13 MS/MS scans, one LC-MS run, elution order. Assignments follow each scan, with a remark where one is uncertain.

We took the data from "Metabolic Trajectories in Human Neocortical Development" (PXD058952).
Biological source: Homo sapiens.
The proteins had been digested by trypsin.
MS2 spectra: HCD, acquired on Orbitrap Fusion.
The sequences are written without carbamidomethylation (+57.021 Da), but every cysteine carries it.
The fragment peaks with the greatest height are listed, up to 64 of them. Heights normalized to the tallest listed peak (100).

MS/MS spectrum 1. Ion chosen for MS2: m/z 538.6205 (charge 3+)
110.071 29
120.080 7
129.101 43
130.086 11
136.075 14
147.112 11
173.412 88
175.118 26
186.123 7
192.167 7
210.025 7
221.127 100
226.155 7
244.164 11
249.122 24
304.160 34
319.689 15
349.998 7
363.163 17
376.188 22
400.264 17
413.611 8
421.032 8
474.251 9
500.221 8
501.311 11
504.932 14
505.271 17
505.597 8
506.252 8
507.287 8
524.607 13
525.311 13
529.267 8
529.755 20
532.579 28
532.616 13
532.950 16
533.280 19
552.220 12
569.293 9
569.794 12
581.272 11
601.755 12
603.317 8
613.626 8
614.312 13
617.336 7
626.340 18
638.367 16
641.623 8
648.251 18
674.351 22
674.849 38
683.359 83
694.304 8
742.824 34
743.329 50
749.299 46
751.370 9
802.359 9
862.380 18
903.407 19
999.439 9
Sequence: TFNLEKQN[Deamidated]HTPRK - 90%; or TFNLEKQ[Deamidated]NHTPRK - 10%
The doubt is over which residue is modified.
Calculated mass: 1612.8322 Da | From protein: Non-POU domain-containing octamer-binding protein (NONO, Q15233)
Labelled peaks (first sequence):
| m/z | ion |
|---|---|
| 147.112 | y1 |
| 400.264 | y3 |
| 501.311 | y4 |
| 638.367 | y5 |
| 319.689 | y5²⁺ |
| 505.271 | y8²⁺ |
| 569.794 | y9²⁺ |
| 626.340 | y10²⁺ |
| 683.359 | y11²⁺ |
| 504.932 | y12³⁺ |
| 249.122 | b2 |
| 363.163 | b3 |
| 129.101 | y1-H2O |
| 130.086 | y1-NH3 |
| 617.336 | y10-H2O²⁺ |
| 674.351 | y11-H2O²⁺ |
| 674.849 | y11-NH3²⁺ |
| 221.127 | a2 |
| 532.616 | p-H2O³⁺ |
| 110.071 | immonium H |
| 120.080 | immonium F |
| 532.950 | p-H2O³⁺ iso1 |
| 533.280 | p-H2O³⁺ iso2 |

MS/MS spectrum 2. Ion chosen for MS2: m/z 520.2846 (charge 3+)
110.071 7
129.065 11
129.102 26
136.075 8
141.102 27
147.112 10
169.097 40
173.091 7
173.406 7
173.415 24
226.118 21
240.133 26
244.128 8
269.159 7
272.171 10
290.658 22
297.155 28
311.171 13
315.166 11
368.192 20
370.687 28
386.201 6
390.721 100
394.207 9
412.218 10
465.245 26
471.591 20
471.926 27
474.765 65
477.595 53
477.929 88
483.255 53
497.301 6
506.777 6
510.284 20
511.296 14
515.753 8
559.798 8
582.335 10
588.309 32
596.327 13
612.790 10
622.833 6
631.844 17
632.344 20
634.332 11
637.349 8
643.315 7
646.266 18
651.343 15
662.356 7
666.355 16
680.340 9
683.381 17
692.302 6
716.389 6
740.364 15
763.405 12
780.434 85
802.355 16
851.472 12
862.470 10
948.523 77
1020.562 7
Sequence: GAPAAATAPAPTAHK[Formyl]AK - 85%; or something unlisted - 15%
Calculated mass: 1557.8263 Da | From protein: Histone H1.10 (H1-10, Q92522)
Labelled peaks:
| m/z | ion |
|---|---|
| 147.112 | y1 |
| 511.296 | y4 |
| 582.335 | y5 |
| 683.381 | y6 |
| 780.434 | y7 |
| 390.721 | y7²⁺ |
| 851.472 | y8 |
| 948.523 | y9 |
| 474.765 | y9²⁺ |
| 510.284 | y10²⁺ |
| 596.327 | y12²⁺ |
| 631.844 | y13²⁺ |
| 477.595 | y15³⁺ |
| 129.065 | b2 |
| 226.118 | b3 |
| 297.155 | b4 |
| 368.192 | b5 |
| 129.102 | y1-H2O |
| 666.355 | y6-NH3 |
| 763.405 | y7-NH3 |
| 622.833 | y13-H2O²⁺ |
| 269.159 | a4 |
| 141.102 | internal-AP-CO |
| 169.097 | internal-AP |
| 173.091 | internal-AT |
| 240.133 | internal-APA |
| 244.128 | internal-AAT |
| 311.171 | internal-APAA |
| 315.166 | internal-AAAT |
| 412.218 | internal-PAAAT |
| 483.255 | internal-PAAATA |
| 634.332 | internal-PTAHK[Formyl]A |
| 110.071 | immonium H |
| 477.929 | y15³⁺ iso1 |
| 632.344 | y13²⁺ iso1 |

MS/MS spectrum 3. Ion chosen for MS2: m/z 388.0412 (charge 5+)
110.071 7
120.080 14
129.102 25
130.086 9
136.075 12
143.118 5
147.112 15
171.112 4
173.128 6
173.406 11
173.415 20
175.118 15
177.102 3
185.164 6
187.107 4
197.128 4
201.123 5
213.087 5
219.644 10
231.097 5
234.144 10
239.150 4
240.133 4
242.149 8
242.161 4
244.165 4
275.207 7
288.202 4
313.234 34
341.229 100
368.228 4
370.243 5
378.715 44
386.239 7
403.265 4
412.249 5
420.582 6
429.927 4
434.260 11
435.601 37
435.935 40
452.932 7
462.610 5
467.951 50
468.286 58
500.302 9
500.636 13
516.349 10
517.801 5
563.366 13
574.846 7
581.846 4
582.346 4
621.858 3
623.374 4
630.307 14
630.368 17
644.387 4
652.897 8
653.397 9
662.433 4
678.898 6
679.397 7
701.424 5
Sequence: unknown

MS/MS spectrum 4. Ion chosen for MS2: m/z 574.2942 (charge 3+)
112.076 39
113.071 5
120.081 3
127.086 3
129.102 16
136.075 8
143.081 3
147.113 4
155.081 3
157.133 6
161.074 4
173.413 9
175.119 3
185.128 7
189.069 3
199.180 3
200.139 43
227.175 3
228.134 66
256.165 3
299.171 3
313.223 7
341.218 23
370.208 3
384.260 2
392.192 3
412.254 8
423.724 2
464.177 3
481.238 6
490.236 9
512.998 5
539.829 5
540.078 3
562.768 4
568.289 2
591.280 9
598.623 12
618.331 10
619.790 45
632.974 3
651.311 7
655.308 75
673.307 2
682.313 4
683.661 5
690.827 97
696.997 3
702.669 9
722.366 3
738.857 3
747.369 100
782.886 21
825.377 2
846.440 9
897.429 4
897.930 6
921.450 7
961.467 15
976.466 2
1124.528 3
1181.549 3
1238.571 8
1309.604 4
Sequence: K[Formyl]ALAAGGYDVEKNNSR - 90%
Calculated mass: 1719.8540 Da | From protein: Histone H1.5 (H1-5, P16401)
Labelled peaks:
| m/z | ion |
|---|---|
| 175.119 | y1 |
| 490.236 | y4 |
| 618.331 | y5 |
| 747.369 | y6 |
| 846.440 | y7 |
| 423.724 | y7²⁺ |
| 961.467 | y8 |
| 481.238 | y8²⁺ |
| 1124.528 | y9 |
| 562.768 | y9²⁺ |
| 1181.549 | y10 |
| 591.280 | y10²⁺ |
| 1238.571 | y11 |
| 619.790 | y11²⁺ |
| 1309.604 | y12 |
| 655.308 | y12²⁺ |
| 690.827 | y13²⁺ |
| 782.886 | y15²⁺ |
| 228.134 | b2 |
| 341.218 | b3 |
| 412.254 | b4 |
| 299.171 | b7²⁺ |
| 682.313 | y13-NH3²⁺ |
| 738.857 | y14-NH3²⁺ |
| 129.102 | a1 |
| 200.139 | a2 |
| 313.223 | a3 |
| 384.260 | a4 |
| 568.289 | p-H2O³⁺ |
| 143.081 | internal-AA |
| 157.133 | internal-AL-CO |
| 185.128 | internal-AL |
| 256.165 | internal-ALA |
| 136.075 | immonium Y |

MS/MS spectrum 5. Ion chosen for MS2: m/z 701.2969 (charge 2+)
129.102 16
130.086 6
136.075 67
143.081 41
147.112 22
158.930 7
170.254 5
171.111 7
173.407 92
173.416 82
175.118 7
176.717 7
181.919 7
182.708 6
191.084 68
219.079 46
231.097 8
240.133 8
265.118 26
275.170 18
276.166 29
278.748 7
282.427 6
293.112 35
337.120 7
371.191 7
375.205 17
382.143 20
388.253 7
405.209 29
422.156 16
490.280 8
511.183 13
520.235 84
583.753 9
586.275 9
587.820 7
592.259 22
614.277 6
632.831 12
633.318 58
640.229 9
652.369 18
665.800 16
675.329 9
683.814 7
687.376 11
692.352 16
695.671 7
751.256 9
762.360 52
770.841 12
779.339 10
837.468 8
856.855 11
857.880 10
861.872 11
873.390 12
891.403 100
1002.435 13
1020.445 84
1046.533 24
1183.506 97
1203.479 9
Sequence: SMYEEEIN[Deamidated]ETR - 99%
Calculated mass: 1400.5766 Da | From protein: Lamin-B1 (LMNB1, P20700)
Labelled peaks:
| m/z | ion |
|---|---|
| 175.118 | y1 |
| 276.166 | y2 |
| 405.209 | y3 |
| 520.235 | y4 |
| 633.318 | y5 |
| 762.360 | y6 |
| 891.403 | y7 |
| 1020.445 | y8 |
| 1183.506 | y9 |
| 592.259 | y9²⁺ |
| 219.079 | b2 |
| 382.143 | b3 |
| 511.183 | b4 |
| 640.229 | b5 |
| 873.390 | y7-H2O |
| 1002.435 | y8-H2O |
| 751.256 | b6-H2O |
| 191.084 | a2 |
| 231.097 | internal-ET |
| 265.118 | internal-YE-CO |
| 293.112 | internal-YE |
| 422.156 | internal-YEE |
| 136.075 | immonium Y |

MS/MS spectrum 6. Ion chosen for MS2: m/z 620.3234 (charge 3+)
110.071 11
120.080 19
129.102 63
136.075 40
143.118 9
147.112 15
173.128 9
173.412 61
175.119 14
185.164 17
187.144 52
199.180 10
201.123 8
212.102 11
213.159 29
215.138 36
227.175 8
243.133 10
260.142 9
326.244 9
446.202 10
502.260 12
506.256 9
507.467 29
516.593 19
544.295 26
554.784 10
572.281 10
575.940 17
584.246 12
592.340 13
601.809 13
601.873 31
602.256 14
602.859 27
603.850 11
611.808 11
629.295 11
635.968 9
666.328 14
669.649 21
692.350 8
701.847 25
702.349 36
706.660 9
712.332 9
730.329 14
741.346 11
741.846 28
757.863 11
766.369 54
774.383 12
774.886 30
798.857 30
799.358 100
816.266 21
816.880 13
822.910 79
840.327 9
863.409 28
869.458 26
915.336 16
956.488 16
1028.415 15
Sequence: TLLEAEN[Deamidated]SRLQTPGGGSK - 85%; or something unlisted - 15%
Calculated mass: 1857.9432 Da | From protein: Nestin (NES, P48681)
Labelled peaks:
| m/z | ion |
|---|---|
| 147.112 | y1 |
| 502.260 | y6 |
| 544.295 | y11²⁺ |
| 601.809 | y12²⁺ |
| 666.328 | y13²⁺ |
| 701.847 | y14²⁺ |
| 766.369 | y15²⁺ |
| 822.910 | y16²⁺ |
| 215.138 | b2 |
| 129.102 | y1-H2O |
| 187.144 | a2 |
| 212.102 | internal-PGG |
| 702.349 | y14²⁺ iso1 |

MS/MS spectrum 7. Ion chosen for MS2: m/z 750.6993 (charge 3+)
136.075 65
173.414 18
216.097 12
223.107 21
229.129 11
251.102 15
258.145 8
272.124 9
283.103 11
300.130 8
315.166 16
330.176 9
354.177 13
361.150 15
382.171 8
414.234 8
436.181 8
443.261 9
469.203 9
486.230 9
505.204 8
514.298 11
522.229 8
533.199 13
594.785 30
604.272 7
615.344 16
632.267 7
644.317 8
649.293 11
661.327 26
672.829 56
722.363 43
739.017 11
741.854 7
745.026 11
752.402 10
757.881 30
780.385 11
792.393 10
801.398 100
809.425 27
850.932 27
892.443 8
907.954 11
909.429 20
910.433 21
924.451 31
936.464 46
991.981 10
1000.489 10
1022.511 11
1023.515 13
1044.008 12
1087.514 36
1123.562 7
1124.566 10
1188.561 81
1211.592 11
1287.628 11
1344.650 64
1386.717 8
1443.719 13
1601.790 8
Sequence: QNGSASSVAGPASGLDKSLGASCK via the M+1 peak - 30%; or something unlisted - 70%
Labelled peaks:
| m/z | ion |
|---|---|
| 522.229 | y5 |
| 722.363 | y7 |
| 809.425 | y17²⁺ |
| 300.130 | b3 |
| 632.267 | b7 |
| 505.204 | y5-NH3 |
| 283.103 | b3-NH3 |
| 604.272 | a7 |

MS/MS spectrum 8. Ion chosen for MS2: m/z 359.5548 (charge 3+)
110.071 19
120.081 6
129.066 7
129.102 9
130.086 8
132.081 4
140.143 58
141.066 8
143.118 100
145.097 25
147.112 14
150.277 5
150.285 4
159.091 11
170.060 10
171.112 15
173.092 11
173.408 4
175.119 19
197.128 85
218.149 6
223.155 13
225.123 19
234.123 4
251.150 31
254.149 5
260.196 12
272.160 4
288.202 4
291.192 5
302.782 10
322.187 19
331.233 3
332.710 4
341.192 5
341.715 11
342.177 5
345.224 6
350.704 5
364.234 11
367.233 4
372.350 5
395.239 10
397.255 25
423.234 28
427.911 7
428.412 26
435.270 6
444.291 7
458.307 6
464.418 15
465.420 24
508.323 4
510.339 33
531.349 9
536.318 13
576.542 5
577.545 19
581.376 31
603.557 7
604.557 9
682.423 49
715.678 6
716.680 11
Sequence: none found

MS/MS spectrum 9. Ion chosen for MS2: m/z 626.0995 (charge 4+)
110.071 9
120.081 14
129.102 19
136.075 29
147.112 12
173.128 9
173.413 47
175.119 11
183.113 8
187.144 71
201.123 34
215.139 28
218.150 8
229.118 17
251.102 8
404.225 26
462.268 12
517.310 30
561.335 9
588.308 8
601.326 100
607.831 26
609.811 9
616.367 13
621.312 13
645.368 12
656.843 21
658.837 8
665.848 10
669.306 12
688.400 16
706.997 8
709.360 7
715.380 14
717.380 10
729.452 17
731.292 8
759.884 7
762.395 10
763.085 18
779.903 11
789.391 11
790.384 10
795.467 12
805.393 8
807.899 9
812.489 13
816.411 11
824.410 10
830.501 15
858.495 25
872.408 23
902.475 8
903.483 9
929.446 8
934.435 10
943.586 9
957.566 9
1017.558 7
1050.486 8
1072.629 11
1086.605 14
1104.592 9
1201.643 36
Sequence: TLTGK[Methyl]TITLEVEPSDTIENVKAK - 85%; or something unlisted - 15%
Calculated mass: 2500.3636 Da
Labelled peaks:
| m/z | ion |
|---|---|
| 147.112 | y1 |
| 218.150 | y2 |
| 688.400 | y6 |
| 1017.558 | y9 |
| 1104.592 | y10 |
| 1201.643 | y11 |
| 601.326 | y11²⁺ |
| 665.848 | y12²⁺ |
| 715.380 | y13²⁺ |
| 779.903 | y14²⁺ |
| 763.085 | y21³⁺ |
| 215.139 | b2 |
| 616.367 | b6 |
| 729.452 | b7 |
| 830.501 | b8 |
| 943.586 | b9 |
| 1072.629 | b10 |
| 129.102 | y1-H2O |
| 201.123 | y2-NH3 |
| 656.843 | y12-H2O²⁺ |
| 812.489 | b8-H2O |
| 187.144 | a2 |
| 229.118 | internal-EV |

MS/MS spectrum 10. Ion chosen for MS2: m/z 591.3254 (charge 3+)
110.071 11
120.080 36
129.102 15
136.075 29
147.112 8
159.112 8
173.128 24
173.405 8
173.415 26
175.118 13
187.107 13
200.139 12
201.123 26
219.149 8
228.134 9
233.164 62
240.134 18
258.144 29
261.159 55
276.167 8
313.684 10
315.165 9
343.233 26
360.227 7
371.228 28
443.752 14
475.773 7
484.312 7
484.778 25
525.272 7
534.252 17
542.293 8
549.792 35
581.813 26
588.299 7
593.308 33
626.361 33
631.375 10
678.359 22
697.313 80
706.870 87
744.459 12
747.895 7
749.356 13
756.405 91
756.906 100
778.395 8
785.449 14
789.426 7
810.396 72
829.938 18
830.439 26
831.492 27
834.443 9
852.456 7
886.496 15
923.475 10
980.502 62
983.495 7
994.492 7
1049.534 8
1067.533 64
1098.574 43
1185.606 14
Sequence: IFVGGLSPDTPEEK[Methyl]IR - 65%; or IFVGGLSPDTPEE[Methyl]KIR - 10%; or IFVGGLSPDTPE[Methyl]EKIR - 10%
The doubt is over which residue is modified.
From protein: Heterogeneous nuclear ribonucleoprotein D0 (HNRNPD, Q14103)
Labelled peaks (first sequence):
| m/z | ion |
|---|---|
| 175.118 | y1 |
| 785.449 | y6 |
| 886.496 | y7 |
| 443.752 | y7²⁺ |
| 1098.574 | y9 |
| 549.792 | y9²⁺ |
| 1185.606 | y10 |
| 593.308 | y10²⁺ |
| 678.359 | y12²⁺ |
| 706.870 | y13²⁺ |
| 756.405 | y14²⁺ |
| 829.938 | y15²⁺ |
| 261.159 | b2 |
| 360.227 | b3 |
| 747.895 | y14-NH3²⁺ |
| 233.164 | a2 |
| 228.134 | internal-GGL |
| 240.134 | internal-GLS-H2O |
| 258.144 | internal-GLS |
| 315.165 | internal-GGLS |
| 120.080 | immonium F |
| 756.906 | y14²⁺ iso1 |
| 830.439 | y15²⁺ iso1 |

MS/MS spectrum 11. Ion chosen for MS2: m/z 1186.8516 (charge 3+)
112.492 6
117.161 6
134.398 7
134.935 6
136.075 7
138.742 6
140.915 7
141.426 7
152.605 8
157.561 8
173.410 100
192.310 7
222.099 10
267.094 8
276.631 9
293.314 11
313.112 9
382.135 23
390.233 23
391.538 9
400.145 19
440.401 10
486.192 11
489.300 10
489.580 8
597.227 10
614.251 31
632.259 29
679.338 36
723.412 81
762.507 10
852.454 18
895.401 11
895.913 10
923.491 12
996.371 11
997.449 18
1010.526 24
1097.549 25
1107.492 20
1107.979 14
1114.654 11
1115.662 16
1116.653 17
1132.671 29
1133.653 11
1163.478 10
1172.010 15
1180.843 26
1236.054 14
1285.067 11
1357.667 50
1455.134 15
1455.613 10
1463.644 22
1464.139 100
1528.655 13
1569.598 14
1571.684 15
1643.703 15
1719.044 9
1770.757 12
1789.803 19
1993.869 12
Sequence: no peptide assigned

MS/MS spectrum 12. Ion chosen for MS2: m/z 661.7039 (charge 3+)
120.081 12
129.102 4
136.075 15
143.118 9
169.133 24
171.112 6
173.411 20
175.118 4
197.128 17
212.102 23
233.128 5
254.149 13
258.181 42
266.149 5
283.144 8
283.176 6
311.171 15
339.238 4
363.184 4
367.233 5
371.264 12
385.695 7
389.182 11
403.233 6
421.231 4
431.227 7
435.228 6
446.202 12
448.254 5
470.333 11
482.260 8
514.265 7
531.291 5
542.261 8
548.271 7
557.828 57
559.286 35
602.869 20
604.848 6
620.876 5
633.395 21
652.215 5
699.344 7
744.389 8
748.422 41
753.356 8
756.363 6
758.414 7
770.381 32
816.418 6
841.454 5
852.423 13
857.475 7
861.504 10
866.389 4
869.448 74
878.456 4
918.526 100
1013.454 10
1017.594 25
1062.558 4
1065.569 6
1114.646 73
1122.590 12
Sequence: no reliable match

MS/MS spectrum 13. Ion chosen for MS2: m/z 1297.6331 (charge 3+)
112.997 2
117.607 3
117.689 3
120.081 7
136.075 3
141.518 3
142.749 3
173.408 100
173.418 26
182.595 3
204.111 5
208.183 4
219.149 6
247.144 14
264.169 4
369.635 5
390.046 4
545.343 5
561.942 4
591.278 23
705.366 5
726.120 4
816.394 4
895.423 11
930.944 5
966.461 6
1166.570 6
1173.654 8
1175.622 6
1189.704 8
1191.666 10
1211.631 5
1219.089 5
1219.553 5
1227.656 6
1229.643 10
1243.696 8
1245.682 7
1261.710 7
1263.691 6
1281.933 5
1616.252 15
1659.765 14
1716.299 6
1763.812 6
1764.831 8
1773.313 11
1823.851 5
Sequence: VFVGGLSPDTSEEQIKEYFGAFGEIEN[Deamidated]IELPMDTK - 50%; or something unlisted - 50%
Labelled peaks:
| m/z | ion |
|---|---|
| 591.278 | y5 |
| 1764.831 | y16 |
| 1166.570 | y20²⁺ |
| 1616.252 | y28²⁺ |
| 1659.765 | y29²⁺ |
| 1716.299 | y30²⁺ |
| 1773.313 | y32²⁺ |
| 247.144 | b2 |
| 219.149 | a2 |
| 120.081 | immonium F |
| 136.075 | immonium Y |